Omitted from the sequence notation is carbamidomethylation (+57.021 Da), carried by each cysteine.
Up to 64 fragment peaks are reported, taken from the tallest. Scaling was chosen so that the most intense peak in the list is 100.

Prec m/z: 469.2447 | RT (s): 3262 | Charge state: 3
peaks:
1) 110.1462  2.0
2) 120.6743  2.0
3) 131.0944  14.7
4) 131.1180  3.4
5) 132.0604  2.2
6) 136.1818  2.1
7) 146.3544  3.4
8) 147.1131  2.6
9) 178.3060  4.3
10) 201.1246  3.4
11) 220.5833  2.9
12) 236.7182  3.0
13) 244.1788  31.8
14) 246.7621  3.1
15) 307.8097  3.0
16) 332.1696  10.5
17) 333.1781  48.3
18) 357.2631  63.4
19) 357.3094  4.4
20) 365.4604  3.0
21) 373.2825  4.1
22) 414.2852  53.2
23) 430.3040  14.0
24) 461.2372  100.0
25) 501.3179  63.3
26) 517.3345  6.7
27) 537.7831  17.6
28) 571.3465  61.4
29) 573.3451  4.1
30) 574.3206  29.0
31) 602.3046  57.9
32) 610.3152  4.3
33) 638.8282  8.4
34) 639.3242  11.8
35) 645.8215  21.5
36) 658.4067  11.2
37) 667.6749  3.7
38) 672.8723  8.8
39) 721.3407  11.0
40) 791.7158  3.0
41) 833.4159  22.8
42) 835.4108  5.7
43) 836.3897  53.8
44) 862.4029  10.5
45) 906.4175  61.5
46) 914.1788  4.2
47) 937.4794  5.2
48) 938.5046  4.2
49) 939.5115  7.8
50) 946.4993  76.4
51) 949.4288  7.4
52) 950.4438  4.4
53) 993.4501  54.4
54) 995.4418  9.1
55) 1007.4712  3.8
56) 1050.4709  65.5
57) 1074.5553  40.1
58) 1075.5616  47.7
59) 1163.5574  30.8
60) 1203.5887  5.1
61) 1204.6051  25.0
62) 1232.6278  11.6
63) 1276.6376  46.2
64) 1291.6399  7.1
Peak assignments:
- 147.1131: y1 +K
- 131.0944: z1 +K
- 833.4159: z7
- 946.4993: z8 +L
- 1074.5553: z9 +Q
- 537.7831: z9^2+
- 602.3046: z10^2+ +E
- 645.8215: z11^2+ +S
- 333.1781: c3 +VSE
- 461.2372: c4 +Q
- 574.3206: c5 +L
- 1276.6376: c11
- 638.8282: c11^2+
- 1075.5616: z9+H
- 1204.6051: z10+H
- 1291.6399: z11+H
- 332.1696: c3-H
- 639.3242: c11^2+ M+1
Likeliest peptide: VSEQLQAKM(ox)PMK (favoured); or VSEQLQAKMPM(ox)K (outside chance)
Too few site-determining ions to place the modification firmly.
From protein: G2/mitotic-specific cyclin-B1 (CCNB1, P14635)
Residues: 52-63
Organism: Homo sapiens

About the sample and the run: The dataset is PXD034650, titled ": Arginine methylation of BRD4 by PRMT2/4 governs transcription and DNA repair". The sample analysed here came from Homo sapiens. Conditions of this sample: strain: HEK293T; material: Myc-BRD4 immunoprecipitate gel band; genotype: overexpression of Myc-BRD4. Proteolysis: trypsin. The spectra come from Orbitrap Fusion Lumos, and fragmentation was by ETD.